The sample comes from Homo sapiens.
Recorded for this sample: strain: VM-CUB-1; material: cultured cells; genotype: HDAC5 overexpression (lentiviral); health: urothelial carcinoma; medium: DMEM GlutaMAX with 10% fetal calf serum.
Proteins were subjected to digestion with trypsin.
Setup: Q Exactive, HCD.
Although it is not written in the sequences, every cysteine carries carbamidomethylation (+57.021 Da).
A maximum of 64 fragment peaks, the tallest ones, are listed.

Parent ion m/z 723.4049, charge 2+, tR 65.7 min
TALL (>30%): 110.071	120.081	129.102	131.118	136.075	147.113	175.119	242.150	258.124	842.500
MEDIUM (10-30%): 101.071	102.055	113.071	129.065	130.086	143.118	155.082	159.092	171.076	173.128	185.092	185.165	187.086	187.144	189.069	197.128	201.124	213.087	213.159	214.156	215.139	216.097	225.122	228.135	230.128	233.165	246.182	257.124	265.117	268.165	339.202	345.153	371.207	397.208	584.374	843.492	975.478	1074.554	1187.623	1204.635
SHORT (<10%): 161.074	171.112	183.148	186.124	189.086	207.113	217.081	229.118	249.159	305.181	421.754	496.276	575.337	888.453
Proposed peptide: LQQSFPGIEVTVK
Probability correct: 0.90
Modified residues: none | Molecular formula: C66H108N16O20 | Precursor error: +1.8 ppm | Intensity explained: 37% | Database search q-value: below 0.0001 | Protein's organism: Homo sapiens | Neutral mass: 1444.795 Da | Order taken from the database: L1-Q2, Q3-F5, P6-I8, E9-T11
Identified fragments: [(101.071, "immonium Q"), (102.055, "immonium E"), (120.081, "immonium F"), (129.102, "y1-H2O"), (130.086, "y1-NH3"), (147.113, "y1"), (214.156, "a2"), (225.122, "b2-NH3"), (242.150, "b2"), (246.182, "y2"), (268.165, "int. PGI"), (397.208, "int. PGIE"), (421.754, "y8^2"), (496.276, "int. PGIEV"), (575.337, "y5"), (842.500, "y8"), (1187.623, "y11-NH3"), (1204.635, "y11")]